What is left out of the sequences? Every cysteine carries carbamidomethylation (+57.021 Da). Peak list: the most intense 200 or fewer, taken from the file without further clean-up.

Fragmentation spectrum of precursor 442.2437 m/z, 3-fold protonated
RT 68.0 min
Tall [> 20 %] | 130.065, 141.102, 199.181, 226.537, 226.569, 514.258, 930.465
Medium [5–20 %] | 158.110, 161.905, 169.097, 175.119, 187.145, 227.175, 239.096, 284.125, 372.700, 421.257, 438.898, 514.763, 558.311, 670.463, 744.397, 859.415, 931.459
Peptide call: LLAPADWHVFR (prob. 99%)
Modifications: none; Calculated mass: 1323.7088 Da; Matched intensity: 42%; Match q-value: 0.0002; Neutral mass: 1323.709 Da; Order not shown by the fragments: V9-F10
Fragment assignments: 175.119 -> y1 | 199.181 -> a2 | 227.175 -> b2 | 284.125 -> int. PAD | 372.700 -> y5++ | 421.257 -> y3 | 514.258 -> y8++ | 514.763 -> y8++ isotope | 558.311 -> y4 | 744.397 -> y5 | 859.415 -> y6 | 930.465 -> y7

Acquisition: The sample was sourced from Fomitopsis pinicola. The protease used was trypsin. Run on Orbitrap Exploris 480.